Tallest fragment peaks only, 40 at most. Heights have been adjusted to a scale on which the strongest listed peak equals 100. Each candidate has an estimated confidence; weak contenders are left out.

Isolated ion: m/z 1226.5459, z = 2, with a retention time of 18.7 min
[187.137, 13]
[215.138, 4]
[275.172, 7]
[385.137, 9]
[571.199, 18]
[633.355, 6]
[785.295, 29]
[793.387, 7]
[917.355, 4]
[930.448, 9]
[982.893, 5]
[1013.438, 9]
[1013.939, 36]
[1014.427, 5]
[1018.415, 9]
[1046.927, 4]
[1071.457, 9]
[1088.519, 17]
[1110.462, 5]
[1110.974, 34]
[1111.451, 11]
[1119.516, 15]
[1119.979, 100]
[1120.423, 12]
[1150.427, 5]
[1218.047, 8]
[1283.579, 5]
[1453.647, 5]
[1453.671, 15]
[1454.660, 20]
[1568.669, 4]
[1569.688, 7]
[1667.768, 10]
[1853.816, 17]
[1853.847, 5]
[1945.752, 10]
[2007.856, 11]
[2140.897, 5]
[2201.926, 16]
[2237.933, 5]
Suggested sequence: TIPN[Deamidated]GDADVDGNGHGTHC[Carbamidomethyl]SGTIAGK (firm, 98%)
Elemental formula: C98H154N32O40S | Error: +2.1 ppm | Cleavages seen: 12 of 24 | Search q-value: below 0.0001 | Protein match: Uncharacterized protein (SMACR_01351, A0A8S8ZR45) | Location: 209-233 | Measured neutral mass: 2451.077 Da
Fragment annotation:
mz,ion
1110.97,y23-NH3++
571.20,PN[Deamidated]GDAD internal
1853.82,y19
1088.52,y11
1453.67,y15
2007.86,y21-H2O
1667.77,y17
1945.75,b20-H2O
385.14,PN[Deamidated]GD internal
1013.44,y21++
930.45,y9
1218.05,precursor-NH3++
275.17,y3
793.39,y8
633.36,y7
2237.93,y23
2140.90,y22
1110.46,y23-H2O++
215.14,b2
1568.67,y16

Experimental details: This one is from Sordaria macrospora. Sample conditions: strain: R19027 (wild type); genotype: wild type; genome: PRJNA391581; material: mycelium; time: 7 days; medium: BMM liquid medium; method: trypsin digestion, pH 8. Enzyme: trypsin.